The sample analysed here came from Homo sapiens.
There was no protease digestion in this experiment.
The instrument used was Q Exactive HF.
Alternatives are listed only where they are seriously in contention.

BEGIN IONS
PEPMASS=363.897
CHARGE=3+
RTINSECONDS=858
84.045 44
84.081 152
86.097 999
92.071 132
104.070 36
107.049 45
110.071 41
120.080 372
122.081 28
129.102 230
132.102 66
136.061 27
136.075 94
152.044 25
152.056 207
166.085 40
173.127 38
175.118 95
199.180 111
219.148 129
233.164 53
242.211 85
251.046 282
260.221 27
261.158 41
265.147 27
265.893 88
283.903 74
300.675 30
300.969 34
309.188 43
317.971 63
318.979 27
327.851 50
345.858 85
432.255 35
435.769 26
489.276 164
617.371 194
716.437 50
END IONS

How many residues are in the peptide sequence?
Length: 9 residues.

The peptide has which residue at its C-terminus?
R (arginine).

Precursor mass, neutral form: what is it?
1088.669 Da. Working: subtract the proton mass 1.00728 from the m/z, then multiply by 3.

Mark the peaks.
84.045	imm. Q-NH3
84.081	imm. K-NH3
86.097	imm. L/I
120.080	imm. F
175.118	y1
199.180	a2
233.164	IF-CO internal
261.158	IF internal
300.675	y5-NH3++
309.188	y5++
432.255	y7++
489.276	y4
617.371	y5
716.437	y6

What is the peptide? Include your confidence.
IIFVKSVQR
Est. probability: 0.99
Other contenders: none

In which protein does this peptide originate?
ATP-dependent RNA helicase DDX39A (DDX39A, O00148), residues 290 to 298.

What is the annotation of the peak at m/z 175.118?
Peak at m/z 175.118, assigned y1: the last residue (R), charge 1+.